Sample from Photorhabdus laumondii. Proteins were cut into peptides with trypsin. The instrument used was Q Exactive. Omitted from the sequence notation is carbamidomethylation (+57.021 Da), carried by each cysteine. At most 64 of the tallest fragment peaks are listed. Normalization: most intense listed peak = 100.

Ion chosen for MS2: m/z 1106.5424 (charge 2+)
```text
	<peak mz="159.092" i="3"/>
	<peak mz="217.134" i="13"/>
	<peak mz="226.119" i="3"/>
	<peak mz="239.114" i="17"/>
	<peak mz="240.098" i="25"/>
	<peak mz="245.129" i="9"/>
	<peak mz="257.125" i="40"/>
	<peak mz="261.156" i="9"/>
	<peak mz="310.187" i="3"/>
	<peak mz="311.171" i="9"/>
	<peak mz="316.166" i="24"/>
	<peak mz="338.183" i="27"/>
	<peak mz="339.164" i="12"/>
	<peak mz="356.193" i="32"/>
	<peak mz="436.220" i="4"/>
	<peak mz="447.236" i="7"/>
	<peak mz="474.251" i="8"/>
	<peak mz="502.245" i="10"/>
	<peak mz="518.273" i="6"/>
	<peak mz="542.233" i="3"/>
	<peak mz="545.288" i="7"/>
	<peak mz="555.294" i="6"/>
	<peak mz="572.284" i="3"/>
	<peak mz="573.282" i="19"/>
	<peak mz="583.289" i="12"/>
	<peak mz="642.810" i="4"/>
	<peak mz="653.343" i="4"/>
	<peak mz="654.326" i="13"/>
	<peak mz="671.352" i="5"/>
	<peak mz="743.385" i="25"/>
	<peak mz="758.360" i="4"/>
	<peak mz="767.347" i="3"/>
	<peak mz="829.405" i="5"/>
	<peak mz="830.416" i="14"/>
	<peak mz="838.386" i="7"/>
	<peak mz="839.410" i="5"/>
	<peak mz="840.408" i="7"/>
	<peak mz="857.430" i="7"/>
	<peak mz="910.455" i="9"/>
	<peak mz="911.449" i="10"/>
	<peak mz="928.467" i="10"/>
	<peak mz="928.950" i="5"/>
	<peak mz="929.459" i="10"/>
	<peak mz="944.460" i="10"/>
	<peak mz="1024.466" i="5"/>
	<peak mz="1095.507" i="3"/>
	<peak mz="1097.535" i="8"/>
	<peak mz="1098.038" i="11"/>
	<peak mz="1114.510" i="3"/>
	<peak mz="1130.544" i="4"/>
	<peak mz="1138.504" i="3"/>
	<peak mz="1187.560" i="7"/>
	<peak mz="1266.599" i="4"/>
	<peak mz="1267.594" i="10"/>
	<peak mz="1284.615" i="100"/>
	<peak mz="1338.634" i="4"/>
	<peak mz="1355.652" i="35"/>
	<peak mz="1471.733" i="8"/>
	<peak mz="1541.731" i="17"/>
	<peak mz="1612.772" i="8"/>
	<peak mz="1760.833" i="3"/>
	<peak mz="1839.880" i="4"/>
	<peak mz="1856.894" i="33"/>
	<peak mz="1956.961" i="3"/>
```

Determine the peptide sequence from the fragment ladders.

The precursor sits at m/z 1106.5424 with charge 2+, so the neutral mass is 2211.070 Da.

The y ladder begins at 19.018 (water plus a proton) and is read from the C-terminus:
y2 261.156: +242.138 = tentatively E + L/I, or K + N, order unknown
y3 447.236: +186.080 = W
y4 518.273: +71.037 = A
y6 743.385: +225.112 = tentatively P + Q, order unknown
y7 830.416: +87.031 = S
y8 944.460: +114.044 = N
y9 1130.544: +186.084 = W
y10 1187.560: +57.016 = G
y11 1284.615: +97.055 = P
y12 1355.652: +71.037 = A
y13 1541.731: +186.079 = W
y14 1612.772: +71.041 = A
y16 1856.894: +244.122 = tentatively F + P, or L/I + M, order unknown
Between the last y ion and the whole peptide (MH+): 355.18 = a gap of unknown composition

b ions in order from the N-terminus, measured from a proton (1.007):
b2 257.125: +256.118 = tentatively Q + Q
b3 356.193: +99.068 = V
b ion 671.352: +315.159 = a gap of unknown composition
b ion 857.430: +186.078 = W
b ion 928.467: +71.037 = A

So far the sequence reads [256.118]V[244.122]AWAPGWNS[225.112]AW[242.138], with masses in place of the unread parts.

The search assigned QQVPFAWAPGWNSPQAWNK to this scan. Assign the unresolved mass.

Gap 256.118 -> QQ (256.117)
Gap 244.122 -> PF (244.121)
Gap 225.112 -> PQ (225.111)
Gap 242.138 -> NK (242.138)
The whole peptide comes to 2211.065 Da, against 2211.070 measured.

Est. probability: 0.99
Peak identities: y11 1284.615 | b2 257.125 | y12 1355.652 | y16 1856.894 | b3 356.193 | b3-H2O 338.183 | y6 743.385 | b2-NH3 240.098 | PFA internal 316.166 | PFAWA internal 573.282 | y13 1541.731 | b2-H2O 239.114 | y7 830.416 | PF-CO internal 217.134 | b6-NH3 654.326 | b3-NH3 339.164 | b5-NH3 583.289 | parent-NH3++ 1098.038 | y8 944.460 | PFAW internal 502.245 | y16++ isotope 929.459 | b8 928.467 | b8-NH3 911.449 | y11-NH3 1267.594 | b8-H2O 910.455 | y2 261.156 | PF internal 245.129 | y14 1612.772 | parent-H2O++ 1097.535 | y3 447.236 | b7-NH3 840.408 | y10 1187.560 | b7 857.430 | y4 518.273 | y16++ 928.950 | b6 671.352 | b6-H2O 653.343 | b4-NH3 436.220 | y12-NH3 1338.634 | y11-H2O 1266.599 | y9 1130.544 | y11++ 642.810 | PGWNS internal 542.233 | W immonium 159.092 | PQ internal 226.119